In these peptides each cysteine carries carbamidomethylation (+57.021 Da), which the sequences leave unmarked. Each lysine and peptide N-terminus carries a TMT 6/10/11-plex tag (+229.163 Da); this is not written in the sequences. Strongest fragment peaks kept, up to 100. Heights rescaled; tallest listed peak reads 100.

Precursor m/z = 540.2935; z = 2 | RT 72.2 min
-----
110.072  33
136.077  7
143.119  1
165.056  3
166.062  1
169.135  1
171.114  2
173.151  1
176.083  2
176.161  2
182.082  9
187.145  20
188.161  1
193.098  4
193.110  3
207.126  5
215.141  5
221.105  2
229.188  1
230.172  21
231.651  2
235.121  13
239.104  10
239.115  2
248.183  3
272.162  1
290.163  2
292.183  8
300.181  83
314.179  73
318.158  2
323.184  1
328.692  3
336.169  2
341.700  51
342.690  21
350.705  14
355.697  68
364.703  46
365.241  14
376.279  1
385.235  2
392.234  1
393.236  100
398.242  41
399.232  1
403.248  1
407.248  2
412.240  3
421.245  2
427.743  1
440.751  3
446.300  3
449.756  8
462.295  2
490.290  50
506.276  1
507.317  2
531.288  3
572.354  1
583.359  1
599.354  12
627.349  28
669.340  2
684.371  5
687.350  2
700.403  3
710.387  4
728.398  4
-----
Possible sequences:
  YPHTLGY (0.95)
PTMs: only the fixed ones
Monoisotopic mass: 1078.5650 Da
Error: +6.9 ppm
Matched intensity: 59%
Bonds covered: 6 of 6
Observed mass: 1078.572 Da
Peak labels: y1+ (182.08), y2+ (239.10), y6+ (687.35), b1+ (393.24), b2+ (490.29), b3+ (627.35), b4+ (728.40), b4++ (364.70), b5++ (421.25), b6++ (449.76), y6-H2O+ (669.34), b4-H2O+ (710.39), b4-H2O++ (355.70), b5-H2O++ (412.24), b6-H2O++ (440.75), a1+ (365.24), a2+ (462.30), a3+ (599.35), a4+ (700.40), precursor-H2O++ (531.29), internal LG-CO (143.12), internal LG (171.11), internal TL-CO (187.15), internal PH-CO (207.13), internal TL (215.14), internal HT-H2O (221.11), internal PH (235.12), internal HT (239.12), internal TLG (272.16), internal PHT-H2O (318.16), internal PHT (336.17), internal PHTLG (506.28), immonium H (110.07), immonium Y (136.08), cleaved tag (230.17)

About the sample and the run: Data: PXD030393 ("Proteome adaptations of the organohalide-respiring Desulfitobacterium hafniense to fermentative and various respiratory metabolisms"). Derived from Desulfitobacterium hafniense DCB-2. Conditions of this sample: strain: DCB-2; material: cells; extract: OFF-Gel peptide fraction; fraction: 09. The sample was digested using trypsin. Mass spectrometer Orbitrap Fusion Lumos, fragmentation HCD.